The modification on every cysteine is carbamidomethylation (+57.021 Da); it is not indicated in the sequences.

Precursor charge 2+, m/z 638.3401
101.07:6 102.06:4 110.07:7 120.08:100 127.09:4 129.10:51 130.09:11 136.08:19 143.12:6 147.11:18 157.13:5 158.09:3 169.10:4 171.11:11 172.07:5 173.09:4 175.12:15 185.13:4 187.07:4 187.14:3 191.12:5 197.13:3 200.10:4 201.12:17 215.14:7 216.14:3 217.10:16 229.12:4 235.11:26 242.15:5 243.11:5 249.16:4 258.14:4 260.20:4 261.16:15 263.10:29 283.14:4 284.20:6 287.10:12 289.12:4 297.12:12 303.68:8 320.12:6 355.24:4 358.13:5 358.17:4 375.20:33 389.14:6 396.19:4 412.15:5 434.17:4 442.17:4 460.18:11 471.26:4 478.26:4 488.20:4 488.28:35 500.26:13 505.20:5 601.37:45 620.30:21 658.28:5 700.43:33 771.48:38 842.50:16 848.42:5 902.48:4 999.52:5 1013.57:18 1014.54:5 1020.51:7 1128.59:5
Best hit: FDGNAAVLLNNK
ID confidence: near certain, 99%
Could also be: n/a
PTMs: none; Formula: C56H90N16O18; Precursor error: +2.9 ppm; Share of listed intensity explained: 67%; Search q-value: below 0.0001; Residues whose order the peaks leave open: none
Interpreted peaks: immonium F = 120.08, y1-H2O = 129.10, y1-NH3 = 130.09, int. AV-CO = 143.12, y1 = 147.11, int. AV = 171.11, int. GN = 172.07, a2 = 235.11, int. AAV = 242.15, int. GNA = 243.11, y2 = 261.16, b2 = 263.10, int. AVL = 284.20, int. DGN = 287.10, b3 = 320.12, int. AAVL = 355.24, int. DGNA = 358.13, y3-NH3 = 358.17, y3 = 375.20, b4 = 434.17, y4-NH3 = 471.26, y4 = 488.28, b5 = 505.20, y5 = 601.37, b7-NH3 = 658.28, y6 = 700.43, y7 = 771.48, y8 = 842.50, y10 = 1013.57, y11 = 1128.59

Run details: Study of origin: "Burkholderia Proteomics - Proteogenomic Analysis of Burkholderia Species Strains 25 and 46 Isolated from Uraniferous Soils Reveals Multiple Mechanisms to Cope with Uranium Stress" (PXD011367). The origin of the sample is Burkholderia sp. H5.7(2011). Protease for the digest: trypsin. The measurements were made on Q Exactive.